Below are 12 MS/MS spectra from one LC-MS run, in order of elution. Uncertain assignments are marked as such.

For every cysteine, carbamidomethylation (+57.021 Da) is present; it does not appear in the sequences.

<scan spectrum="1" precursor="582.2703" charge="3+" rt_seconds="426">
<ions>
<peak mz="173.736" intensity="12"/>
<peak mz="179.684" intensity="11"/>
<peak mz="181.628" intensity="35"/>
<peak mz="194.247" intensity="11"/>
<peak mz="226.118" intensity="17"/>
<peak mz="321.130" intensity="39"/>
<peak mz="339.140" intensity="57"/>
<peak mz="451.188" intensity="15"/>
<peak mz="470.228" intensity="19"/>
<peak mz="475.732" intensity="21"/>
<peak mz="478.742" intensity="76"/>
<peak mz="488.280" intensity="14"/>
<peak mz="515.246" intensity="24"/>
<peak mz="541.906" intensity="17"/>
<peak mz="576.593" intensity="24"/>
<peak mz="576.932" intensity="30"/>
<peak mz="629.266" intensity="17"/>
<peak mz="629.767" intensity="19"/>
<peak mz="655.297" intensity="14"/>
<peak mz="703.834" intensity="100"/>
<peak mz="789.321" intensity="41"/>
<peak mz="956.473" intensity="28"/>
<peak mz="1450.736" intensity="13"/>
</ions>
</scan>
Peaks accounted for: int. PQ at 226.118 | b3-H2O at 321.130 | b3 at 339.140 | int. HPSE at 451.188 | y8-NH3 2+ at 470.228 | y8 2+ at 478.742 | y4 at 488.280 | y13 3+ at 515.246 | precursor-NH3 3+ at 576.593 | precursor-NH3 3+ M+1 at 576.932 | b11 2+ at 629.266 | b11 2+ M+1 at 629.767 | y12 2+ at 703.834 | b7 at 789.321 | y8 at 956.473
Leading candidate: SNHPSEHPQQDLNNK (prob. 0.60)

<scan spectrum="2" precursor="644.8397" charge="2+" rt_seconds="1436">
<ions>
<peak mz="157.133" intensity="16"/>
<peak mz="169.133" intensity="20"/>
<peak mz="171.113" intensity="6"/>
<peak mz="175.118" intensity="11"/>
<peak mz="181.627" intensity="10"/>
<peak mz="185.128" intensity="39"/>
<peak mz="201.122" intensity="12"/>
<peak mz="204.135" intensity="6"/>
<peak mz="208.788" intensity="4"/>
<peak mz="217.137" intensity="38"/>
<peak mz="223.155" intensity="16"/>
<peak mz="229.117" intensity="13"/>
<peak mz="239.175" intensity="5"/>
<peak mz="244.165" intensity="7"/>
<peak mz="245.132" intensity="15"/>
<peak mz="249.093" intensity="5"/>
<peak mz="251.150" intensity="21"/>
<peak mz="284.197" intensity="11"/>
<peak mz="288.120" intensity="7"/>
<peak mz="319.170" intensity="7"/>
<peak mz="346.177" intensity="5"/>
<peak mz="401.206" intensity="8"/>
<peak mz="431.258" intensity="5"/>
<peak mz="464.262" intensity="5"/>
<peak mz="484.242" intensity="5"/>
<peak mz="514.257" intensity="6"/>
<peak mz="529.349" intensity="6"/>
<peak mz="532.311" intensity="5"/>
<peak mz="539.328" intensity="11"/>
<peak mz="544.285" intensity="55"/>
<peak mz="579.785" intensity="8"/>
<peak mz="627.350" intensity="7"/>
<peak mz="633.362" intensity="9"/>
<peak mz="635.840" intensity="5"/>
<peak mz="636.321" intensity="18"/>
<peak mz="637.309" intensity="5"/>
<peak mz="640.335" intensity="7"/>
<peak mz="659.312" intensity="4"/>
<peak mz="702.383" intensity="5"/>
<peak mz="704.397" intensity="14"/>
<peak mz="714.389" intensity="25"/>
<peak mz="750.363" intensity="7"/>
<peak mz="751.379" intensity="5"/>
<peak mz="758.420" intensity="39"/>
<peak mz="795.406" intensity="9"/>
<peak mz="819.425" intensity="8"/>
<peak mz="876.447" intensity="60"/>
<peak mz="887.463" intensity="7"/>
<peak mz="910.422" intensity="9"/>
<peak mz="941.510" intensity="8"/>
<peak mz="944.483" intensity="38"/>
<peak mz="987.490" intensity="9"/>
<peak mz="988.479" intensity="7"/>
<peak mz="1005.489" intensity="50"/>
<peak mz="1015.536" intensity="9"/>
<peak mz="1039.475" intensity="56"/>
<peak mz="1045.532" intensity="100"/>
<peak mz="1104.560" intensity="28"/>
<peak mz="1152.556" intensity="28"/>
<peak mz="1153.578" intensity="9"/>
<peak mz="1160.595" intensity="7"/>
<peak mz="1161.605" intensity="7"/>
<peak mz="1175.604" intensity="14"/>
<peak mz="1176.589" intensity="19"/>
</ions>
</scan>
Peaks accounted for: a2 at 157.133 | b2 at 185.128 | y2 at 204.135 | b3 at 284.197 | int. DAT at 288.120 | y8-H2O 2+ at 401.206 | y4 at 431.258 | y5 at 532.311 | y12-NH3 2+ at 579.785 | y6 at 633.362 | precursor-H2O 2+ at 635.840 | y7 at 704.397 | y8 at 819.425 | y9 at 876.447 | y10 at 1005.489 | y11 at 1104.560 | y12 at 1175.604
Leading candidate: IAVEGDATTNLGK (prob. 0.99)
Theoretical neutral mass: 1287.6670 Da
Share of listed intensity explained: 29%

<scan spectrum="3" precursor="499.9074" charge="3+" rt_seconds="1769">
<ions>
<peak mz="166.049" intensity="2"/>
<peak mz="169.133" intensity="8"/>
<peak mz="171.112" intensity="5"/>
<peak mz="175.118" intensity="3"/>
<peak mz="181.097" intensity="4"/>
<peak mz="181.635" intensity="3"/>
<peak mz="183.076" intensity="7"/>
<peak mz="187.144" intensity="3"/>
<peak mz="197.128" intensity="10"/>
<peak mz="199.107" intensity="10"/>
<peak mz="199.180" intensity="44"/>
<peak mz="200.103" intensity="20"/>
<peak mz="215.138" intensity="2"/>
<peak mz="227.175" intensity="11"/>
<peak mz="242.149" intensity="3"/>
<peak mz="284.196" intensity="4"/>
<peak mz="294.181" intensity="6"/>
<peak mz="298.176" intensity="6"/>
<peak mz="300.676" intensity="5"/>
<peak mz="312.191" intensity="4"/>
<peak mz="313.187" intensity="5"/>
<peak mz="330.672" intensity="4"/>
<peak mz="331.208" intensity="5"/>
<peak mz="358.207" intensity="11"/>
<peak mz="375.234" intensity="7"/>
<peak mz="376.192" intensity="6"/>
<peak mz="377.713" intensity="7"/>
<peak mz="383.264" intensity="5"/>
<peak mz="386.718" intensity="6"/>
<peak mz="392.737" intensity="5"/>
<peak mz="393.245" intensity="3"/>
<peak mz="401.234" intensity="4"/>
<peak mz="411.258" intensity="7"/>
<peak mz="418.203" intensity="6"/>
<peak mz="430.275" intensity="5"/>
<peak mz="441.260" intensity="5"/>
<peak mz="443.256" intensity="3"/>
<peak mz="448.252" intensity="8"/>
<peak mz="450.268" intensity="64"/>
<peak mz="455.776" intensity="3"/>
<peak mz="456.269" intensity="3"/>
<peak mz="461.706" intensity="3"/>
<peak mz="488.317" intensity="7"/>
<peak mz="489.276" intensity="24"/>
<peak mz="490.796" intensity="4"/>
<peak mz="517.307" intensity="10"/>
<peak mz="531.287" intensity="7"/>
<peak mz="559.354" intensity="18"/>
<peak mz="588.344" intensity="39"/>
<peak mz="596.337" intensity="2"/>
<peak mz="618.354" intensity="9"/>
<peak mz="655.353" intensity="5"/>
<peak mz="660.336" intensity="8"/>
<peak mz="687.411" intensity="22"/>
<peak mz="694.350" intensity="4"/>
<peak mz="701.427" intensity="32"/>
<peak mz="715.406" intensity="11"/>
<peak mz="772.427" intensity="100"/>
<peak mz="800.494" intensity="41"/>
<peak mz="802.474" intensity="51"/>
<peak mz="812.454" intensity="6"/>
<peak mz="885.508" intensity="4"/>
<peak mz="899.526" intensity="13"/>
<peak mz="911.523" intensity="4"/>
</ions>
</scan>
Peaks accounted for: y3 at 418.203 | y4 at 531.287 | y5 at 694.350
Leading candidate: LYHEFNYIRDQ (prob. 0.40)

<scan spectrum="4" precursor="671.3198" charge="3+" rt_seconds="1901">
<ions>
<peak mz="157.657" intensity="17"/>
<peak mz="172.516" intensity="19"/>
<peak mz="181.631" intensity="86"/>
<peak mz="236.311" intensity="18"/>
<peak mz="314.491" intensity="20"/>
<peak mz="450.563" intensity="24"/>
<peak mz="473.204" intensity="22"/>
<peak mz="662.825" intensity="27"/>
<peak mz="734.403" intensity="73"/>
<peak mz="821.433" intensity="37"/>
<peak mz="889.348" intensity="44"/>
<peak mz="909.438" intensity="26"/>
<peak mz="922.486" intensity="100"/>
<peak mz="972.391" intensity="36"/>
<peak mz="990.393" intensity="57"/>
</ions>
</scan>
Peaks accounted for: y6 at 734.403 | y7 at 821.433 | b9 at 889.348 | y8 at 922.486 | b10-H2O at 972.391 | b10 at 990.393
Leading candidate: KGDEESGADTVTSPITFEK isolated at M+1 (prob. 0.90)
Theoretical neutral mass: 2009.9429 Da
Share of listed intensity explained: 57%

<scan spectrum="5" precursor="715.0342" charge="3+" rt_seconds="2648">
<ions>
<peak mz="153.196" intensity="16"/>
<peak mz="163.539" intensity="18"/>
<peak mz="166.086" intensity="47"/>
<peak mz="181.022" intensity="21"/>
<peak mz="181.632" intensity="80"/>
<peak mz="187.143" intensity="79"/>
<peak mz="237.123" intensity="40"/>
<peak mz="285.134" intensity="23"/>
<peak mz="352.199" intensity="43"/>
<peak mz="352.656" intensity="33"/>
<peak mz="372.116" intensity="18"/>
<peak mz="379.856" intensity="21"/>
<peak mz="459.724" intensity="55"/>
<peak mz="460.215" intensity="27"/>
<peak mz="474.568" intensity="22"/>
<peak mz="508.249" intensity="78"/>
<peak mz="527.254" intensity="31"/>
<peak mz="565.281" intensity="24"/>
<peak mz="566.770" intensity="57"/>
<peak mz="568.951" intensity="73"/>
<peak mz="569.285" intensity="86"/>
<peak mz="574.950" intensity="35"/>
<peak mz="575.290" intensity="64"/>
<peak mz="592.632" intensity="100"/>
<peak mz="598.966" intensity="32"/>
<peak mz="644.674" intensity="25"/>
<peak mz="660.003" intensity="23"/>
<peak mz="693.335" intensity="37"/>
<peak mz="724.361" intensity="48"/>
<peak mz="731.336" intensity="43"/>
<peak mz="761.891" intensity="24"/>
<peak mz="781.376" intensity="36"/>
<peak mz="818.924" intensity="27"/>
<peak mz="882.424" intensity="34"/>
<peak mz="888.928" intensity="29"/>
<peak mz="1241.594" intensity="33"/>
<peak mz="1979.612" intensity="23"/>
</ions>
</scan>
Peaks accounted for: y1 at 166.086 | a2 at 187.143 | y2 at 237.123 | b3 at 352.199 | b8 2+ at 459.724 | b10 2+ at 566.770 | b13 2+ at 693.335 | b7 at 781.376 | b17-NH3 2+ at 888.928
Leading candidate: TLHSVNEHVDVPGHLSAIAF (prob. 0.90)
Theoretical neutral mass: 2142.0858 Da
Share of listed intensity explained: 28%

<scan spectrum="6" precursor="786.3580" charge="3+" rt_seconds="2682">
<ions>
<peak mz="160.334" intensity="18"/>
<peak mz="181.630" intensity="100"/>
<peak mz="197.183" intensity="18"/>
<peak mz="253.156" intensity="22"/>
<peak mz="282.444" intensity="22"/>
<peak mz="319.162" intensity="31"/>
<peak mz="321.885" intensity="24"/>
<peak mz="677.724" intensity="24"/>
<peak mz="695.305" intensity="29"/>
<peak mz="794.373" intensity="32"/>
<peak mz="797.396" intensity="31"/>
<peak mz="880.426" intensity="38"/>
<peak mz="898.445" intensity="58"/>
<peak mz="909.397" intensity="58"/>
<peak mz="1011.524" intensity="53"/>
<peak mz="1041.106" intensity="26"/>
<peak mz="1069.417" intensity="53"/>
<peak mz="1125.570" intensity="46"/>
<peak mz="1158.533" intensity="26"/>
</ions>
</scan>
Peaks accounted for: y3 at 319.162 | y6 at 695.305 | y7 at 794.373 | b7 at 797.396 | b8-H2O at 880.426 | b8 at 898.445 | y8 at 909.397 | b9 at 1011.524 | y9 at 1069.417 | b10 at 1125.570
Leading candidate: KPVDIEDTINYCDVNDFN[Deamidated]GK (prob. 0.80); else KPVDIEDTINYCDVN[Deamidated]DFNGK (prob. 0.05)

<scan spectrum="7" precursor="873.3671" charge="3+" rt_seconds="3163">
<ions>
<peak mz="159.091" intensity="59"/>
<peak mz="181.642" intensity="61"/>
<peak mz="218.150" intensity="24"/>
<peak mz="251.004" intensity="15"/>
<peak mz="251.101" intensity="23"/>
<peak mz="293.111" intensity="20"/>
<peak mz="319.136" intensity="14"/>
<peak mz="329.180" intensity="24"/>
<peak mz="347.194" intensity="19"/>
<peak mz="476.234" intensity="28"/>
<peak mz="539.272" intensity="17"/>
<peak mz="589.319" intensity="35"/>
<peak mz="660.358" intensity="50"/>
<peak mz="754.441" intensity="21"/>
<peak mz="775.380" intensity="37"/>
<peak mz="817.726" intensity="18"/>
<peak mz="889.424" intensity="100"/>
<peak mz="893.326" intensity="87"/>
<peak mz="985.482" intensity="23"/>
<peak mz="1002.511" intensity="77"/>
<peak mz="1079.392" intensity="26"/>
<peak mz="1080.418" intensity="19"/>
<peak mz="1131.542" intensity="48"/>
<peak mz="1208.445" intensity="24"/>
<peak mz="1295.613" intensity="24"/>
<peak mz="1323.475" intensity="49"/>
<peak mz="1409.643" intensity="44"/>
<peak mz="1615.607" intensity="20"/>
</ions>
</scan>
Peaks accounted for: W immonium at 159.091 | y2 at 218.150 | int. YE at 293.111 | y3-H2O at 329.180 | y3 at 347.194 | y4 at 476.234 | y5 at 589.319 | y6 at 660.358 | y7 at 775.380 | y8 at 889.424 | b7 at 893.326 | y9-NH3 at 985.482 | y9 at 1002.511 | b8 at 1079.392 | y10 at 1131.542 | b9 at 1208.445 | b10 at 1323.475 | y12 at 1409.643
Leading candidate: MTHCSFEWEDYELNDAIEEAK isolated at M+1 (prob. 0.99)
Theoretical neutral mass: 2616.0785 Da
Share of listed intensity explained: 77%

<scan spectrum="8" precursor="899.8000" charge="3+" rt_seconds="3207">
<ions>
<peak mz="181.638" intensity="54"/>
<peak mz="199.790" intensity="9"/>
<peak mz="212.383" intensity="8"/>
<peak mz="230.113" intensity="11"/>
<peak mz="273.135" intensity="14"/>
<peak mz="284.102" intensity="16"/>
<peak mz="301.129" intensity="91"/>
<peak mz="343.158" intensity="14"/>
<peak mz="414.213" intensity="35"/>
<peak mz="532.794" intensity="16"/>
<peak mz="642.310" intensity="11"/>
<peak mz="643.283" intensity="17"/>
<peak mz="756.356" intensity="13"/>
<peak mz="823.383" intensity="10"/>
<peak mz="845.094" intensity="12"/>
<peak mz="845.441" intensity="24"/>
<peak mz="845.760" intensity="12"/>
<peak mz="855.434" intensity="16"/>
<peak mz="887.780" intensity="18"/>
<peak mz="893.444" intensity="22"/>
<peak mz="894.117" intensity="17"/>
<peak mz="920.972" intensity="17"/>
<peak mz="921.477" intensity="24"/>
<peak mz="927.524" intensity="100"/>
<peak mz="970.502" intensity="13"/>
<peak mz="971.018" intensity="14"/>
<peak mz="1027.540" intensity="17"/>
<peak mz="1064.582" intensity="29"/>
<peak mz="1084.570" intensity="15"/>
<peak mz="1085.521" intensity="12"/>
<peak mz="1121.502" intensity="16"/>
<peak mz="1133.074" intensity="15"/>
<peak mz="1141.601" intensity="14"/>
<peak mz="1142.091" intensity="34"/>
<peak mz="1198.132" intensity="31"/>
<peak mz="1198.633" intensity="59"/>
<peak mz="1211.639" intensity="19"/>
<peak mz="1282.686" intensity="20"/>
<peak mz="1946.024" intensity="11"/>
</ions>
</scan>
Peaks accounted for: a2 at 273.135 | b2 at 301.129 | int. LND at 343.158 | b3 at 414.213 | y9 2+ at 532.794 | b5 at 643.283 | b7 at 855.434 | y16 2+ at 920.972 | y16 2+ M+1 at 921.477 | y8 at 927.524 | y9 at 1064.582 | y19 2+ at 1084.570 | b9 at 1085.521 | y20-NH3 2+ at 1133.074 | y21 2+ at 1198.132 | y21 2+ M+1 at 1198.633 | y10 at 1211.639 | y11 at 1282.686
Leading candidate: YHLNDIVTEQSIAFHPLTAEQLR isolated at M+2 (prob. 0.99)
Theoretical neutral mass: 2694.3766 Da
Share of listed intensity explained: 60%

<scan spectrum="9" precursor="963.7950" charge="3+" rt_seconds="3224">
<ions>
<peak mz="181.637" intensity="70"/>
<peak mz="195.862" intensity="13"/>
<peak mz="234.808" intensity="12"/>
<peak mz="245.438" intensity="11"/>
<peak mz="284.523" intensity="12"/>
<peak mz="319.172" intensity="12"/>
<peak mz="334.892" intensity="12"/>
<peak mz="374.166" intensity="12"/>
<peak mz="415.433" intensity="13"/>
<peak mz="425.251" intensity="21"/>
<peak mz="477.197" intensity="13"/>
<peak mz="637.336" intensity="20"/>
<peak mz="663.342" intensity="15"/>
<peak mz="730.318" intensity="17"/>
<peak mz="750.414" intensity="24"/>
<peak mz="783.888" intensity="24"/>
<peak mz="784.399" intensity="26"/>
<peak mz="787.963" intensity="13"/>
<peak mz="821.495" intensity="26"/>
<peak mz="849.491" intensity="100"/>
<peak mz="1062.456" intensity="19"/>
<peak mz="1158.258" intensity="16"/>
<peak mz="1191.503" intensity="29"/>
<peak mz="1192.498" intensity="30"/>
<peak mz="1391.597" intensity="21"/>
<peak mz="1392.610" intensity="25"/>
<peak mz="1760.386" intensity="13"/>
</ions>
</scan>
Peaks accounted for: b5 2+ at 319.172 | b7 2+ at 425.251 | int. PYTD at 477.197 | b5 at 637.336 | b11 2+ at 663.342 | b6 at 750.414 | b14-H2O 2+ at 783.888 | b14-NH3 2+ at 784.399 | a7 at 821.495 | b7 at 849.491 | y8 at 1062.456 | y9 at 1191.503 | y9 M+1 at 1192.498 | y11 at 1391.597 | y11 M+1 at 1392.610
Leading candidate: RLETHLVPYTDTASIESFNFYDNR isolated at M+1 (prob. 0.90)
Theoretical neutral mass: 2887.3777 Da
Share of listed intensity explained: 65%

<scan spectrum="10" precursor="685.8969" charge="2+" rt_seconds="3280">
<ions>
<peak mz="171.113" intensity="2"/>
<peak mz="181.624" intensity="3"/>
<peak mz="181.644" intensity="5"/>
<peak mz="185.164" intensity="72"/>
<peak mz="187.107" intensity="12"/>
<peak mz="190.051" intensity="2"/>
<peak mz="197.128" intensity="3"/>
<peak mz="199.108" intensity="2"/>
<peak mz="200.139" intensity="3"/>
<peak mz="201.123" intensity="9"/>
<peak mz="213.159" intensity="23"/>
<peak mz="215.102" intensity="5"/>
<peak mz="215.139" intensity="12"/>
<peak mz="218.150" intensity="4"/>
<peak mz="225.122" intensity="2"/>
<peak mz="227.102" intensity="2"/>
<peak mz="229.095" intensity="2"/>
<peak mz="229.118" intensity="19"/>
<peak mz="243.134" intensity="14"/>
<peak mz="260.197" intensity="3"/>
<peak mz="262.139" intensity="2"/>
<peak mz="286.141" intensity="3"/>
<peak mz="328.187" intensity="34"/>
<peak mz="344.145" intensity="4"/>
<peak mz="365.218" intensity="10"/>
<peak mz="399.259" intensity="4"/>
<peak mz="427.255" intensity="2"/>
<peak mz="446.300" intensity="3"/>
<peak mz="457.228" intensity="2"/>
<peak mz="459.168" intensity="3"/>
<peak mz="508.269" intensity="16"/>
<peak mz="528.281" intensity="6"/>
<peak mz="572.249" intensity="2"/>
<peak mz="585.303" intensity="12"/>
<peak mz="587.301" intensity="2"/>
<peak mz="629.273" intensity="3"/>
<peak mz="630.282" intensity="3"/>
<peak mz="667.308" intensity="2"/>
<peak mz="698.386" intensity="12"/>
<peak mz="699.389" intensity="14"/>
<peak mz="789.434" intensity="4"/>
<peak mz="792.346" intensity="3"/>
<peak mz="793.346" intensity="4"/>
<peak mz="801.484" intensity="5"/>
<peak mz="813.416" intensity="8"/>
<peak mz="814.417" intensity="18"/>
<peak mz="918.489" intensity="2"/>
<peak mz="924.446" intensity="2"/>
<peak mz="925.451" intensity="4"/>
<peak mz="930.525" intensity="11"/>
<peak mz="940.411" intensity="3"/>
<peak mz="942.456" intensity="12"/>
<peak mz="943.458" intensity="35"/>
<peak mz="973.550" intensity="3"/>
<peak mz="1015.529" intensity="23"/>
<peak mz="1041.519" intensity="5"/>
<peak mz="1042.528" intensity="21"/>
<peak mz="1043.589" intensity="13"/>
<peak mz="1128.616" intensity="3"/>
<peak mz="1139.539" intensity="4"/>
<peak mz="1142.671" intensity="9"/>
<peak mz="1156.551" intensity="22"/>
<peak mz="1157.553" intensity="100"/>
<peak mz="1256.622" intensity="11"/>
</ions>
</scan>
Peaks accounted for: a2 at 201.123 | b2 at 229.118 | y2 at 260.197 | b3 at 328.187 | y4 at 446.300 | y7 at 801.484 | y8 at 930.525 | y10 at 1142.671
Leading candidate: VEVLENLQSVLK (prob. 0.75)

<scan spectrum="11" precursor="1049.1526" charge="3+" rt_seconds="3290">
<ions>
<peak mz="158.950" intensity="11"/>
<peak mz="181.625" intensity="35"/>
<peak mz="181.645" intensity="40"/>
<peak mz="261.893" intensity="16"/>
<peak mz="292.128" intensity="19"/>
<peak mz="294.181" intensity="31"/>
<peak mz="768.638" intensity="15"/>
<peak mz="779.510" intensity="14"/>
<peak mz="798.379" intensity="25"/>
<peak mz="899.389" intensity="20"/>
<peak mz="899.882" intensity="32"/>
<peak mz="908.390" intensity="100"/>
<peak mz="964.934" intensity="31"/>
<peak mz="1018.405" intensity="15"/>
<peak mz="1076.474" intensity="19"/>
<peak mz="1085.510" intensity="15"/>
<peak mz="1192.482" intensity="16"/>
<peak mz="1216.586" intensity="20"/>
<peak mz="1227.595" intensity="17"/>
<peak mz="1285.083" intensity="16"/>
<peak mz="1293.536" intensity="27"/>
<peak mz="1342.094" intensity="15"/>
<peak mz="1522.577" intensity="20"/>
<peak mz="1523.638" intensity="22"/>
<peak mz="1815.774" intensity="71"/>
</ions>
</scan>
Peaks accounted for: int. YQ at 292.128 | y2 at 294.181 | y6 at 798.379 | y15-H2O 2+ at 899.389 | y15-NH3 2+ at 899.882 | y15 2+ at 908.390 | y16 2+ at 964.934 | y8 at 1076.474 | y18 2+ at 1085.510 | b11 at 1216.586 | y21 2+ at 1227.595 | y22 2+ at 1285.083 | y23 2+ at 1342.094 | y15 at 1815.774
Leading candidate: IGYQNN[Deamidated]GNIQIIPTTSHTDYDFNQDFK isolated at M+1 (prob. 0.80)

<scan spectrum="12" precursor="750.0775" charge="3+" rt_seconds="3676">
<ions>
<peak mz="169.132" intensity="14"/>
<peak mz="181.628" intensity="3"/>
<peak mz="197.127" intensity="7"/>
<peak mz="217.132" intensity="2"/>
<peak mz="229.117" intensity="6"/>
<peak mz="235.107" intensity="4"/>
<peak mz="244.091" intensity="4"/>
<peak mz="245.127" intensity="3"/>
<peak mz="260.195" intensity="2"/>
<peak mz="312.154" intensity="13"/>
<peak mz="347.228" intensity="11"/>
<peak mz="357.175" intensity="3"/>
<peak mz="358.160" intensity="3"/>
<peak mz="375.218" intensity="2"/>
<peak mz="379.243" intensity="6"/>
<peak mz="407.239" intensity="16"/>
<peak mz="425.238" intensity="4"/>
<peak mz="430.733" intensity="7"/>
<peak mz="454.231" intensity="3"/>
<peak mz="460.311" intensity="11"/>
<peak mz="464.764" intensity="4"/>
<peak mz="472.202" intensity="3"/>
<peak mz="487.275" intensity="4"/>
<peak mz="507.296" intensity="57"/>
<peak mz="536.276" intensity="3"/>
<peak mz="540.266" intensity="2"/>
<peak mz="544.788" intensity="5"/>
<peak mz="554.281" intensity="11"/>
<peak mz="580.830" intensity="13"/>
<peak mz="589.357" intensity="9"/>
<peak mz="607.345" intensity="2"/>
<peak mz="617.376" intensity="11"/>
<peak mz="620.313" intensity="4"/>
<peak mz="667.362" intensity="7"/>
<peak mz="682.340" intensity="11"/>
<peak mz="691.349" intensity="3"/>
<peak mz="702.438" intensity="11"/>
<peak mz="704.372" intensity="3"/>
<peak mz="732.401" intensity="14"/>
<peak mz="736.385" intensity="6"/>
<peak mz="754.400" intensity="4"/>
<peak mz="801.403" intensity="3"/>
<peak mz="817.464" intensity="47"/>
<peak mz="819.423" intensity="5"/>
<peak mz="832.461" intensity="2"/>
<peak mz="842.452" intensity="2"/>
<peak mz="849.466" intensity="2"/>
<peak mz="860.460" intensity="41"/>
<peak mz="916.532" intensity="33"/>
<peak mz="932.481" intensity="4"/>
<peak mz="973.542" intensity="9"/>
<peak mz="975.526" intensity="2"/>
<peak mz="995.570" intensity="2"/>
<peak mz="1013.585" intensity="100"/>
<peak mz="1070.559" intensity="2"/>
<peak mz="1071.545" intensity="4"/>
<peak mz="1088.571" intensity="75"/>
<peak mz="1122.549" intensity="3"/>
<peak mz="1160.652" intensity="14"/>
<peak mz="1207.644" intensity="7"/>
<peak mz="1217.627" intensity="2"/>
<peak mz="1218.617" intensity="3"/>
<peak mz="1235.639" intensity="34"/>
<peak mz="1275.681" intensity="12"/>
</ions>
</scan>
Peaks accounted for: int. PV-CO at 169.132 | int. PV at 197.127 | int. FP-CO at 217.132 | int. ID at 229.117 | int. DQ at 244.091 | int. FP at 245.127 | y2 at 260.195 | int. PVD at 312.154 | y3 at 347.228 | int. IDQ at 357.175 | int. DLE at 358.160 | a4 at 379.243 | b4 at 407.239 | int. PVDL at 425.238 | b8 2+ at 430.733 | int. PIDQ at 454.231 | y4 at 460.311 | int. DQLD at 472.202 | b9 2+ at 487.275 | y9 2+ at 507.296 | b10-NH3 2+ at 536.276 | b10 2+ at 544.788 | int. PVDLE at 554.281 | y10 2+ at 580.830 | y5 at 589.357 | b6 at 617.376 | int. PVDLEI at 667.362 | int. PIDQLD at 682.340 | y6 at 702.438 | b7 at 732.401 | y7 at 817.464 | a8 at 832.461 | b8-H2O at 842.452 | b8 at 860.460 | y8 at 916.532 | b9 at 973.542 | y9-H2O at 995.570 | y9 at 1013.585 | b10-H2O at 1070.559 | b10-NH3 at 1071.545 | b10 at 1088.571 | y10 at 1160.652 | a11 at 1207.644 | b11-H2O at 1217.627 | b11-NH3 at 1218.617 | b11 at 1235.639 | y11 at 1275.681
Leading candidate: GVIHPIDQLDFPVDLEISLK (prob. 0.99)
Theoretical neutral mass: 2247.2151 Da
Share of listed intensity explained: 92%

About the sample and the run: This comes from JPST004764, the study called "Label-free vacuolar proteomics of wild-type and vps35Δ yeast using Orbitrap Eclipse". The sample was sourced from Saccharomyces cerevisiae. Conditions of this sample: strain: BY4741; material: isolated vacuoles; genotype: vps35 deletion; time: stationary phase. Proteolysis: trypsin. Fragmentation was carried out by HCD, with Orbitrap Eclipse as the instrument.